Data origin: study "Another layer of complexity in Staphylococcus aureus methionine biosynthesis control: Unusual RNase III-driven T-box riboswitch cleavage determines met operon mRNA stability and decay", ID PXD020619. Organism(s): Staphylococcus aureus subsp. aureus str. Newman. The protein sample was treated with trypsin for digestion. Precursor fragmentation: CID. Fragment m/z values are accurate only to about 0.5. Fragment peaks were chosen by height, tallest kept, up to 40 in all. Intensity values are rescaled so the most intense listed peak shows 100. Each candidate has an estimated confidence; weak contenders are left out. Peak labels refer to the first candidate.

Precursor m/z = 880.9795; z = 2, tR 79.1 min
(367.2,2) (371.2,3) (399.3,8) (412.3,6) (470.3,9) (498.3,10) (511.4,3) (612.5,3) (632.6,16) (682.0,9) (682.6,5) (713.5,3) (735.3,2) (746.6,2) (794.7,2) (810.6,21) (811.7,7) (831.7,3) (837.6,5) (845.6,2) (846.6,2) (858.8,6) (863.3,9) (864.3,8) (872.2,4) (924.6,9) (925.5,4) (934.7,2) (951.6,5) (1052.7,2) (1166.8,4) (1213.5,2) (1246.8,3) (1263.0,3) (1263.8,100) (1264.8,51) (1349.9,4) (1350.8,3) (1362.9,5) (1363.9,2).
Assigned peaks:
y6: 682.6
y7 +Q: 810.6
y15++: 845.6
b9: 951.6
b11 +QS: 1166.8
precursor-H2O++: 872.2
y7 isotope: 811.7
Putative peptide: ALILLPGWSQSAAMFR
Confidence in the match: strong
Also possible: none
Molecular formula: C82H129N21O20S
Monoisotopic mass: 1759.9443 Da
Error: +0.1 ppm
Matched intensity: 14%
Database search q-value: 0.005
Protein match: AB hydrolase-1 domain-containing protein (QU38_02180, A0AA40JQL5)
Species: Staphylococcus aureus
Observed mass: 1759.944 Da
Residues whose order the peaks leave open: L2-S9, A12-R16